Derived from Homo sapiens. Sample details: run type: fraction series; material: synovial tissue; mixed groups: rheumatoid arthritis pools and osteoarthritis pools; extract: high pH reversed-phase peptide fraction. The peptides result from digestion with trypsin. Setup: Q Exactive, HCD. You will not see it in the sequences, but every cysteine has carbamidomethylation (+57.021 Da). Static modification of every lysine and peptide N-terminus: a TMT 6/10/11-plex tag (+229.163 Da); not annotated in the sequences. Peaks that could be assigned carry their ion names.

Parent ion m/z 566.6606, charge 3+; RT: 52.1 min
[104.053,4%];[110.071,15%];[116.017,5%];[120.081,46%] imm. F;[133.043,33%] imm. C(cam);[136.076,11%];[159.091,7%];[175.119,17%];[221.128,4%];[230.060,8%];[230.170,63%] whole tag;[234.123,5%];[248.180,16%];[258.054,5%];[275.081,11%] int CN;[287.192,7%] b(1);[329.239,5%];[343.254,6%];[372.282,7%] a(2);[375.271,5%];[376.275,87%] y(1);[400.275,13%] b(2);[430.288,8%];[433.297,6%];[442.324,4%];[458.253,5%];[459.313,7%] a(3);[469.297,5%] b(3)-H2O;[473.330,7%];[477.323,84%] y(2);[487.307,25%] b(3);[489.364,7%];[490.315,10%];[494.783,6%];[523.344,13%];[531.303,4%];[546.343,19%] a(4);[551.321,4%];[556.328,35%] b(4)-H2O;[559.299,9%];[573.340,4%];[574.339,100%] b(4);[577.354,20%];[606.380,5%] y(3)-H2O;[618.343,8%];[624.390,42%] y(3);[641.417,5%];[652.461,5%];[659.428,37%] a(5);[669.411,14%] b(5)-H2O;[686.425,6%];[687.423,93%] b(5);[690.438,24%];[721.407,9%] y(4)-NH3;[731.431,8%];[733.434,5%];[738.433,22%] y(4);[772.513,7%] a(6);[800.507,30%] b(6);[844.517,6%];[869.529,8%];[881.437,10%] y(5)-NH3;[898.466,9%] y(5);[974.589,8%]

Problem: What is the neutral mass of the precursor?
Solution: 1696.960 Da, where the mass equals 3 times (m/z − 1.00728).

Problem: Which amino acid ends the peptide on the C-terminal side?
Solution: K, that is, lysine.

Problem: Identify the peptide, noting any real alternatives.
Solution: {"GLSSLLCNFTK": "99%"}

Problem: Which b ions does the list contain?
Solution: b1, b2, b3, b4, b5 and b6.

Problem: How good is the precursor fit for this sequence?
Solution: Referenced to the computed m/z of 566.6602, the error is +0.7 ppm.

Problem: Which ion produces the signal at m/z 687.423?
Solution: Peak m/z 687.423 -> b(5): the first 5 residues (GLSSL), charge 1+.

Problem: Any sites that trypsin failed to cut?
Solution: Zero.